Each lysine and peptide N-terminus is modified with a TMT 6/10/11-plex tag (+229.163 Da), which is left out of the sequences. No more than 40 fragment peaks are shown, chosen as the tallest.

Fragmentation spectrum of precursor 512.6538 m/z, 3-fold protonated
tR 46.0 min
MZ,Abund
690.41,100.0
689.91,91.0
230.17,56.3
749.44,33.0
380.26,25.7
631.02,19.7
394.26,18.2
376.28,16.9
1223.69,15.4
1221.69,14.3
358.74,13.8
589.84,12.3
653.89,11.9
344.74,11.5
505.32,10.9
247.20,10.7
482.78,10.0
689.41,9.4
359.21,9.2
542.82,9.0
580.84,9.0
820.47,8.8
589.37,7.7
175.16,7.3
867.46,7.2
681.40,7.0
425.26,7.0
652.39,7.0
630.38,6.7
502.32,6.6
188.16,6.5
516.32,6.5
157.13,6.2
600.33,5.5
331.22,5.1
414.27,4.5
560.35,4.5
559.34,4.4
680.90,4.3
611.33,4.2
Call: EKAPFEK
Estimated probability: 99%
PTMs: only the fixed ones
Monoisotopic mass: 1534.9328 Da
Error: +4.4 ppm
Intensity explained: 32%
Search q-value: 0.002
Neutral mass: 1534.940 Da
Peaks accounted for:
230.17	whole tag
331.22	a(1)
358.74	b(2)++
359.21	b(1)
376.28	y(1)
394.26	b(3)++
505.32	y(2)
516.32	b(5)++
580.84	b(6)++
589.37	y(6)++
652.39	y(3)
749.44	y(4)
820.47	y(5)

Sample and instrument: In terms of species, the sample is from Plasmodium falciparum. Experimental condition: material: schizont-infected erythrocytes; genotype: PfAIP-2xFKBP-GFP with mCherry-FRB-BirA* ligase; extract: streptavidin enrichment of biotinylated proteins; method: TMT labelling, nanoLC-MS/MS Q Exactive Plus, positive DDA; mixed samples: rapalog-treated and untreated. The peptides come from proteins digested with trypsin.